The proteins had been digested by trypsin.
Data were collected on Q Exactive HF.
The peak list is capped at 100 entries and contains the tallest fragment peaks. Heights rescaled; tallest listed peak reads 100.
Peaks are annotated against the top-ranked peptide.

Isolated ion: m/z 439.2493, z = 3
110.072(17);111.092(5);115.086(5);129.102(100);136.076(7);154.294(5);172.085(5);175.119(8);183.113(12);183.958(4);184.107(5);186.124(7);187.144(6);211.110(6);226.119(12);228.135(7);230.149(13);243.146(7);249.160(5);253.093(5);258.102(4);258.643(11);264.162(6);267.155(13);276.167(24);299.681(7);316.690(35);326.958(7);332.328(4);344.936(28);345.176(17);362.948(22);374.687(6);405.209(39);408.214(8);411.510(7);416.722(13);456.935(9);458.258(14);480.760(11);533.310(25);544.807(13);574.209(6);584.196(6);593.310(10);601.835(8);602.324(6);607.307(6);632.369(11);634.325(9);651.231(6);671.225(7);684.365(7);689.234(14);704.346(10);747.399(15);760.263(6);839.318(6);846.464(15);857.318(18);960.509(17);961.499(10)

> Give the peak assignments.
y1 +R = 175.119, y2 +T = 276.167, y3 +E = 405.209, y4 +K = 533.310, y4^2 = 267.155, y5 +V = 632.369, y5^2 = 316.690, y6 +D = 747.399, y7 +V = 846.464, y8 +N = 960.509, y8^2 = 480.760, y9^2 +K = 544.807, b2 +LN = 228.135, b6 = 684.365, y4-NH3^2 = 258.643, y10-NH3^2 = 593.310, b2-NH3 = 211.110, internal VKET = 458.258

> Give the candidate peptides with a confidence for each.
{"LNKNVDVKETR": "99%"}

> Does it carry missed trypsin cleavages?
No cut occurred after K3 and K8, so the count is 2.

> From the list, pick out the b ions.
b2 and b6.

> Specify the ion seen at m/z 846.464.
The peak at m/z 846.464 belongs to y7, i.e. the last 7 residues (VDVKETR), charge 1+.

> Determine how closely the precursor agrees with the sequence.
The error is +0.4 ppm relative to the theoretical m/z of 439.2491.